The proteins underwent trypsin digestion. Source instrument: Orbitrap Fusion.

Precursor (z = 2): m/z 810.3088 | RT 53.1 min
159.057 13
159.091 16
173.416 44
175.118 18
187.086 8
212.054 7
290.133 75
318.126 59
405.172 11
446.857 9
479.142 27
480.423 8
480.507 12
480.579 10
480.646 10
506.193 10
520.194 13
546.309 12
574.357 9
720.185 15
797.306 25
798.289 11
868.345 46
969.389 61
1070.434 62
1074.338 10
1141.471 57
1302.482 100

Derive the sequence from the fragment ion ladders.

The 2+ precursor ion, m/z 810.3088, has neutral mass 1618.603 Da.

y ladder, read from the C-terminal end, beginning with water plus a proton (19.018):
y1 175.118: +156.100 = R
y3 405.172: +230.054 = a gap consistent with D + D
y4 520.194: +115.022 = D
y6 797.306: +277.112 = possibly N + Y (order not shown)
y7 868.345: +71.039 = A
y8 969.389: +101.044 = T
y9 1070.434: +101.045 = T
y10 1141.471: +71.037 = A
y11 1302.482: +161.011 = C(+58.01)
From the last y ion to the whole peptide (MH+): 317.13 = possibly C(+58.01) + R, or M + W (order not shown)

b ions read from the N-terminal end; the starting point is a proton (1.007):
b2 318.126: +317.119 = possibly C(+58.01) + R, or M + W (order not shown)
b3 479.142: +161.016 = C(+58.01)

These singly charged ions give only part of the sequence: <gap 317.119>C[Carboxymethyl]ATTA<gap 277.112>D<gap 230.054>R.

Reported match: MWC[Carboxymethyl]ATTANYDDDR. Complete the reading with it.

The gap of 317.119 is MW, calculated 317.120.
The gap of 277.112 is NY, calculated 277.106.
The gap of 230.054 is DD, calculated 230.054.
Calculated mass 1618.603 Da; observed 1618.603 Da.

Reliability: 0.99
Labelled peaks: y11 1302.48, a2 290.13, y9 1070.43, y8 969.39, b2 318.13, y10 1141.47, y7 868.35, b3 479.14, y6 797.31, y1 175.12, W immonium 159.09, y4 520.19, y3 405.17